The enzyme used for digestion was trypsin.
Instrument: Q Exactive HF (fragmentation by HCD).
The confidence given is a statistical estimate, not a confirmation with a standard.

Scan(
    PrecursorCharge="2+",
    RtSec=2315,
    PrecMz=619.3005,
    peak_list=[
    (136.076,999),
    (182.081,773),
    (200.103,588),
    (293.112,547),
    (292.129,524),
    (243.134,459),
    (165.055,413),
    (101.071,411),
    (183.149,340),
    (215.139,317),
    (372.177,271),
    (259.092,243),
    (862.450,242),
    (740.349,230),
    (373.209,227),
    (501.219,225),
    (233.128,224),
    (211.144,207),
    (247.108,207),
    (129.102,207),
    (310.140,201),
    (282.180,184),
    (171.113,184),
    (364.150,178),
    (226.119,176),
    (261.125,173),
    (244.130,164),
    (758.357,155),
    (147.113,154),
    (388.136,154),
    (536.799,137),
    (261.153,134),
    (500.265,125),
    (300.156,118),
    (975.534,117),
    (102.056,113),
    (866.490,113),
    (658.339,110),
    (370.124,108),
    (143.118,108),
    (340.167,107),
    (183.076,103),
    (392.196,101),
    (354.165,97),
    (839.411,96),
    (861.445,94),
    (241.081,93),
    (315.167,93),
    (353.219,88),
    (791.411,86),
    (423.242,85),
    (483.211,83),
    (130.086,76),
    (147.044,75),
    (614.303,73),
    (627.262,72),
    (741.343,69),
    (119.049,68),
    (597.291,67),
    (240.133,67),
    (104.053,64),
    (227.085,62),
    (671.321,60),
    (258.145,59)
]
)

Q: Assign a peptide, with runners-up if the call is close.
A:
- IEEELGSVAQY 99%

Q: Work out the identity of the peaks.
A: imm. Y 136.076 | y1 182.081 | y2-NH3 293.112 | y2-H2O 292.129 | b2 243.134 | imm. Q 101.071 | a2 215.139 | b3 372.177 | b7-H2O 740.349 | b4 501.219 | y2 310.140 | y3-NH3 364.150 | internal GSV-H2O 226.119 | internal GSV 244.130 | b7 758.357 | internal EEE 388.136 | internal ELG 300.156 | imm. E 102.056 | internal EEE-H2O 370.124 | b3-H2O 354.165 | b8-H2O 839.411 | internal GSVA 315.167 | b4-H2O 483.211 | b5 614.303 | internal LGS-H2O 240.133 | b6 671.321 | internal LGS 258.145

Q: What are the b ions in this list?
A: b2, b3, b4, b5, b6 and b7.